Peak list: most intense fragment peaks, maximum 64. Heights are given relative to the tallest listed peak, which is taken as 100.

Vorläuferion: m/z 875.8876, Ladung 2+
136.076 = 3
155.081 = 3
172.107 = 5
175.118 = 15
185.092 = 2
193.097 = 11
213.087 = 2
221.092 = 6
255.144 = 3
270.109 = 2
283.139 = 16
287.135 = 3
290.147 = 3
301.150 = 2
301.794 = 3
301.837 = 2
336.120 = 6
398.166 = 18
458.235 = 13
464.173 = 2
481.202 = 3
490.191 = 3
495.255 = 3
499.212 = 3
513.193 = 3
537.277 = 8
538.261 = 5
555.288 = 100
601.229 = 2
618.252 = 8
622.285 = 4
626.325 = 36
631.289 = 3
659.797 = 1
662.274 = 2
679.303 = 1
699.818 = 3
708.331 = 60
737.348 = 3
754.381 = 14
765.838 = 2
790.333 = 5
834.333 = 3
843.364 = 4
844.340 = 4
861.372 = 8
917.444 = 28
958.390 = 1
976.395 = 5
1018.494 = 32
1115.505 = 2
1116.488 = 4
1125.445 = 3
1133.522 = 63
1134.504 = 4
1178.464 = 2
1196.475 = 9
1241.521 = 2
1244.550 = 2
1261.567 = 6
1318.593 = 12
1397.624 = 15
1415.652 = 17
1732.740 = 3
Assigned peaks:
136.076 → immonium Y
155.081 → PG internal
175.118 → y1+
185.092 → DP-CO internal
193.097 → a2+
213.087 → DP internal
221.092 → b2+
270.109 → DPG internal
283.139 → PGQ internal
290.147 → y2+
336.120 → b3+
398.166 → DPGQ internal
458.235 → y4+
490.191 → b5+
499.212 → PGQN(deam)T internal
537.277 → y5-H2O+
538.261 → y5-NH3+
555.288 → y5+
601.229 → b6-NH3+
618.252 → b6+
622.285 → y11-H2O++
626.325 → y6+
631.289 → y11++
659.797 → y12++
662.274 → PGQN(deam)TY internal
699.818 → y13-NH3++
708.331 → y13++
737.348 → y7-NH3+
754.381 → y7+
765.838 → y14++
834.333 → b8+
917.444 → y8+
1018.494 → y9+
1115.505 → y10-H2O+
1116.488 → y10-NH3+
1125.445 → b10+
1133.522 → y10+
1178.464 → b11-H2O+
1196.475 → b11+
1244.550 → y11-NH3+
1261.567 → y11+
1318.593 → y12+
1397.624 → y13-H2O+
1415.652 → y13+
Likeliest peptide: GYDPGQN(deam)TYQAPPADR
Assignment confidence: 0.99
Lower-ranked matches: nothing close
Calculated monoisotopic mass: 1749.7594 Da | Mass error: +0.7 ppm | Intensity explained: 89% | Bond coverage: 13 of 15 | Source protein: Aconitate hydratase, mitochondrial (SMACR_03518, A0A8S9A201) | Organism: Sordaria macrospora | Measured neutral mass: 1749.761 Da | Order not fixed by the main ion series: G1-Y2, P13-A14

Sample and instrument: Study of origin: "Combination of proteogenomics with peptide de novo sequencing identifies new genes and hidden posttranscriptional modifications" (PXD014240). The origin of the sample is Sordaria macrospora. Conditions of this sample: strain: R19027 (wild type); genotype: wild type; genome: PRJNA391581; material: mycelium; time: 7 days; medium: BMM liquid medium; method: trypsin digestion, pH 8. Protease: trypsin.